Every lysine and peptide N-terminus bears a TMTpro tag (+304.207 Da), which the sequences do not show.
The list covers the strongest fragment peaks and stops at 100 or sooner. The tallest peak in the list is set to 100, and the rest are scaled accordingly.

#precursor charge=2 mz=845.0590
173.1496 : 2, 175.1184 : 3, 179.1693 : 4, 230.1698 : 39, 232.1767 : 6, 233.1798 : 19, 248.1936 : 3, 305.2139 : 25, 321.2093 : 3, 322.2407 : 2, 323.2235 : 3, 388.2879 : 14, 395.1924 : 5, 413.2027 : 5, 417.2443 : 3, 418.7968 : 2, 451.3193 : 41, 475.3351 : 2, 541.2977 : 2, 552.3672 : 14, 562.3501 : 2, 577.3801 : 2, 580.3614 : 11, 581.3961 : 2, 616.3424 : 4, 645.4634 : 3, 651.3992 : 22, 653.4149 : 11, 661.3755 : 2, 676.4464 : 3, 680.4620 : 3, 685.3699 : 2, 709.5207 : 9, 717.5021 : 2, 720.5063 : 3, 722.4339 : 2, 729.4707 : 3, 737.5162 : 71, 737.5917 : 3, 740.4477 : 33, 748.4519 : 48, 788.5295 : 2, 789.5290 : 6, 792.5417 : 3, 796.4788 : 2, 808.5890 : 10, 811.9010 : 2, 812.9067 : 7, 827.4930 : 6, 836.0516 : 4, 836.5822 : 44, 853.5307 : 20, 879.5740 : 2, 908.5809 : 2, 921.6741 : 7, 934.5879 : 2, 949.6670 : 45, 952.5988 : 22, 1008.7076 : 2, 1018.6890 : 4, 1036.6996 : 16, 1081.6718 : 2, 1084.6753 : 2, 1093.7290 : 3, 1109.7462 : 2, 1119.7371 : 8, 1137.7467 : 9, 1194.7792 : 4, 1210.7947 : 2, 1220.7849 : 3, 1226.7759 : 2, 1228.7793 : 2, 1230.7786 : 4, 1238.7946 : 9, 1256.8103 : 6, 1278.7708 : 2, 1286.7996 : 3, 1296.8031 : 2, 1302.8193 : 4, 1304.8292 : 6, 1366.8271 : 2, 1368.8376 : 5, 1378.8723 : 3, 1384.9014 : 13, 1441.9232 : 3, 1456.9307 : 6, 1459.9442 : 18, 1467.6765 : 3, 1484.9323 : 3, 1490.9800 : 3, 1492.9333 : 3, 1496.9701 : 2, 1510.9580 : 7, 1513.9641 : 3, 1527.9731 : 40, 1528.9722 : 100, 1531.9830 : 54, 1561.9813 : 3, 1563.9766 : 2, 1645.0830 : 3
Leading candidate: KVISTTK 65%; KVLSTTK 30%
I/L variants: identical fragment masses.
Peak identities (best match): 305.2139 is whole tag, 451.3193 is y1, 552.3672 is y2, 653.4149 is y3, 709.5207 is a1, 722.4339 is y4-18, 737.5162 is b1, 740.4477 is y4, 808.5890 is a2, 836.0516 is parent-18(2+), 836.5822 is b2, 853.5307 is y5, 921.6741 is a3, 934.5879 is y6-18, 949.6670 is b3, 952.5988 is y6, 1008.7076 is a4, 1018.6890 is b4-18, 1036.6996 is b4, 1109.7462 is a5, 1119.7371 is b5-18, 1137.7467 is b5, 1210.7947 is a6, 1220.7849 is b6-18, 1238.7946 is b6

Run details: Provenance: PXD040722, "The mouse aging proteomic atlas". Taxonomy: Mus musculus. Recorded for this sample: strain: C57BL/6J; genotype: wild type; mixed in run: ages 6, 15, 24 and 30 months. Enzyme: trypsin. MS used: Orbitrap Fusion Lumos.